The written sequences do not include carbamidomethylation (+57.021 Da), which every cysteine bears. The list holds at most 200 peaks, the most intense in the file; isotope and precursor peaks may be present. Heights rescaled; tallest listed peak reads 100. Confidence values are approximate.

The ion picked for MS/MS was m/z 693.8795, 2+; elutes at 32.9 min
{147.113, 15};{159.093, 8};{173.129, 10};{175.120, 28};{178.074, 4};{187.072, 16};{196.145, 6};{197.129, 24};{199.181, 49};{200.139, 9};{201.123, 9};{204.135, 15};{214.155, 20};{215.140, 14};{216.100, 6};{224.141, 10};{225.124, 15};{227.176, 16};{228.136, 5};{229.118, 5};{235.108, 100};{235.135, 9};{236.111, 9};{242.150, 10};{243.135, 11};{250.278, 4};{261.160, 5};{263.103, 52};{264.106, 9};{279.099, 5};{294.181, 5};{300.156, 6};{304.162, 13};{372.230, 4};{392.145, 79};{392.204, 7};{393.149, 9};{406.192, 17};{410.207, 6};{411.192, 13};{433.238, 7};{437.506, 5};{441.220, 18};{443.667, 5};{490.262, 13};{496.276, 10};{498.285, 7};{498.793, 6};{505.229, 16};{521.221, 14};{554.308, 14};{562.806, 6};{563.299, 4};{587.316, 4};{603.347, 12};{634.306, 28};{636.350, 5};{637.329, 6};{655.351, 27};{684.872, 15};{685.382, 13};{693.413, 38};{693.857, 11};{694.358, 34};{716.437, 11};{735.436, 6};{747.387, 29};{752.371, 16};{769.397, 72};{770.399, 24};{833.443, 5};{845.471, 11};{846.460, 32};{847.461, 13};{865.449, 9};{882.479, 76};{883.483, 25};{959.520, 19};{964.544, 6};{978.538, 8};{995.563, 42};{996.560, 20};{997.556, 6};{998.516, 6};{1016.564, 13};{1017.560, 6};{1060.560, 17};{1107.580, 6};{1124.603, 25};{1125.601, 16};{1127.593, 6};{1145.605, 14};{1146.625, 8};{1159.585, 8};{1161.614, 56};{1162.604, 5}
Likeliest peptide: QLEGIVILDSDGK (high, 99%)
Modifications: none
Calculated monoisotopic mass: 1385.7402 Da
Share of listed intensity explained: 19%
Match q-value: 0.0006
Order not shown by the fragments: Q1-L2, G4-I5, S10-D11
Peaks accounted for:
147.11 → y1
204.14 → y2
406.19 → y4
521.22 → y5
634.31 → y6
747.39 → y7
846.46 → y8
1016.56 → y10
1145.61 → y11
242.15 → b2
1127.59 → y11-H2O
224.14 → b2-H2O
225.12 → b2-NH3
410.21 → b4-H2O
411.19 → b4-NH3
735.44 → b7-H2O
964.54 → b9-NH3
214.16 → a2
684.87 → parent-H2O++
300.16 → internal LEG
847.46 → y8 iso1
1017.56 → y10 iso1
Looks chimeric with: DFELLNTLHER (2+, m/z 693.86): y1 175.12, b2 263.10, y2 304.16, b3 392.15, y3 441.22, b4 505.23, y4 554.31, y5 655.35, y6 769.40, y7 882.48, y8 995.56, y9 1124.60

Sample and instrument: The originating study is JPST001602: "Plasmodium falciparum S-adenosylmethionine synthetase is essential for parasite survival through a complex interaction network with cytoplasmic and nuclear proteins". The protease here was trypsin. Peptide fragmentation: HCD.